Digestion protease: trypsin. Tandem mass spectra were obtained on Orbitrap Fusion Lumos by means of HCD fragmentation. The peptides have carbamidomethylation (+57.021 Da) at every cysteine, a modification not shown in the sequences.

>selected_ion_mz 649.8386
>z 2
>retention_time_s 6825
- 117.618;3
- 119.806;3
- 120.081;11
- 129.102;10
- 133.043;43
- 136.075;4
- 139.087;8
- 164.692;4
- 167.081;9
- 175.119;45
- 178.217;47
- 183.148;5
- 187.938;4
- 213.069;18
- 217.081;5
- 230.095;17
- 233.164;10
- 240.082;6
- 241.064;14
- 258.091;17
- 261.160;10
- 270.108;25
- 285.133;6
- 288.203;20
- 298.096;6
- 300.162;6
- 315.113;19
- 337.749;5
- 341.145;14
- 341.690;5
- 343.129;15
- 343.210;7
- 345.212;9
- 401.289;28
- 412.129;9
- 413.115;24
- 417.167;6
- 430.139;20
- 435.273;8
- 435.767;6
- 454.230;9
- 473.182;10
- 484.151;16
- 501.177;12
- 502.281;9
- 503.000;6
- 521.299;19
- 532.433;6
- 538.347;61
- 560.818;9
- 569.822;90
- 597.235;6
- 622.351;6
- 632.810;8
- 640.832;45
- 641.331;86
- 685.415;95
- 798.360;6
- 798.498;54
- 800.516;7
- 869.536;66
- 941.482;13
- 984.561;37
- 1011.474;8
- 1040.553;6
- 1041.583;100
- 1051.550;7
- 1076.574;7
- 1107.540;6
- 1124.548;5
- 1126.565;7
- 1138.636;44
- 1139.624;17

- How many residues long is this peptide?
  The peptide is 11 residues long.

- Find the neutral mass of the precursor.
  Using (m/z − 1.00728) × 2, the mass is 1297.663 Da.

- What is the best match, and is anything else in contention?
  CPGDALFHLLR
Reliability: 99%

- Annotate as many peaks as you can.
  y9: 1041.583
y5: 685.415
y10++: 569.822
p-NH3++: 641.331
y7: 869.536
y4: 538.347
y6: 798.498
y1: 175.119
p-H2O++: 640.832
y10: 1138.636
a1: 133.043
y8: 984.561
y3: 401.289
internal PGD: 270.108
b4: 430.139
y2: 288.203
b3: 315.113
y9++: 521.299
b2: 258.091
a2: 230.095
internal PGDA: 341.145
b5: 501.177
imm F: 120.081
a5: 473.182
internal LF: 261.160
internal LF-CO: 233.164
b4-H2O: 412.129
internal PGDAL: 454.230
y10-H2O++: 560.818
y7++: 435.273
b9: 1011.474
y5++: 343.210
internal FH: 285.133
b2-H2O: 240.082
b10: 1124.548

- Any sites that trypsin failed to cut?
  There are none.

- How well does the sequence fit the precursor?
  The calculated m/z equals 649.8373; accordingly, the error equals +1.9 ppm.